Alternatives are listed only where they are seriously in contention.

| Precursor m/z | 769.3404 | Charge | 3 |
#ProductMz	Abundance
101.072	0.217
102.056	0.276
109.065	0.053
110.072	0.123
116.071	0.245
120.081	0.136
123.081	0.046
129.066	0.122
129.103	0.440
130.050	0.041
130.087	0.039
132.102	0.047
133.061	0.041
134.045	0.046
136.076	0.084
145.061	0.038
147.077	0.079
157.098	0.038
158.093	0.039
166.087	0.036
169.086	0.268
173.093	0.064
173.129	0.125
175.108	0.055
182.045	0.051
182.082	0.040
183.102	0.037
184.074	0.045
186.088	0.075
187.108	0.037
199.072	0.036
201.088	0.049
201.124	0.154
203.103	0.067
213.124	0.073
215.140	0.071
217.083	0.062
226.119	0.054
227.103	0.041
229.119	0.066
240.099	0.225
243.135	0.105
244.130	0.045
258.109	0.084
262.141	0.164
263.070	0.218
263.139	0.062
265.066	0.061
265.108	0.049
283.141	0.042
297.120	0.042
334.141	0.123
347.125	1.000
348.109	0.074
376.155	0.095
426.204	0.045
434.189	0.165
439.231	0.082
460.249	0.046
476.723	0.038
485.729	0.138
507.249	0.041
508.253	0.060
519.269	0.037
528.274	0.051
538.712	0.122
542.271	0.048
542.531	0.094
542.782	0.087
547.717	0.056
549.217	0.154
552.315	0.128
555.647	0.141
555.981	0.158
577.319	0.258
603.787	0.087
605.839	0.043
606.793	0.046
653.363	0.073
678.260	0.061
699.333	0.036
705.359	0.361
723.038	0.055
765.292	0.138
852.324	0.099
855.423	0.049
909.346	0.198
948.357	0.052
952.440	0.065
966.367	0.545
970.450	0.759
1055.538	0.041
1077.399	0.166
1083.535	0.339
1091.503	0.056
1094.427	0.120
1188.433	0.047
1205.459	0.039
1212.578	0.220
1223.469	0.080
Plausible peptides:
1. SLTHLTDSDIEQGGSSEDGDKD - 0.99
Formula: C91H144N26O44 | Bonds covered: 17 of 21 | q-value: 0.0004 | Taxon: Mus musculus | Measured neutral mass: 2304.999 Da
Identified fragments: 134.05 -> y1, 262.14 -> y2, 434.19 -> y4, 549.22 -> y5, 678.26 -> y6, 765.29 -> y7, 852.32 -> y8, 909.35 -> y9, 966.37 -> y10, 1094.43 -> y11, 547.72 -> y11++, 1223.47 -> y12, 201.12 -> b2, 439.23 -> b4, 552.32 -> b5, 653.36 -> b6, 855.42 -> b8, 970.45 -> b9, 485.73 -> b9++, 1083.54 -> b10, 542.27 -> b10++, 1212.58 -> b11, 606.79 -> b11++, 699.33 -> b13++, 244.13 -> y2-H2O, 948.36 -> y10-H2O, 1077.40 -> y11-NH3, 538.71 -> y11-H2O++, 1205.46 -> y12-H2O, 952.44 -> b9-H2O, 476.72 -> b9-H2O++, 173.13 -> a2, 1055.54 -> a10, 101.07 -> imm(Q), 102.06 -> imm(E), 110.07 -> imm(H)

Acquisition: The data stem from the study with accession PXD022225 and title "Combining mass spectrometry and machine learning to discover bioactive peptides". Sample organism: Mus musculus. Peptidome map of seven metabolically active mouse tissues (liver, muscle, ileum, brain, pancreas, epididymal and subcutaneous fat) from four diabetes-research mouse groups: leptin receptor-deficient db/db versus db/+ on C57BL/KS, and C57BL/6J on low-fat versus high-fat diet, with 12 animals per group. The data were used to train a machine learning model that ranks candidate bioactive peptides, some of which were then tested for function. Conditions of this sample: material: brain; strain: C57BL/KS; genotype: Lepr db/+; health: lean control; time: age 15 weeks. Prep note: protease digestion skipped. Fragmented using HCD.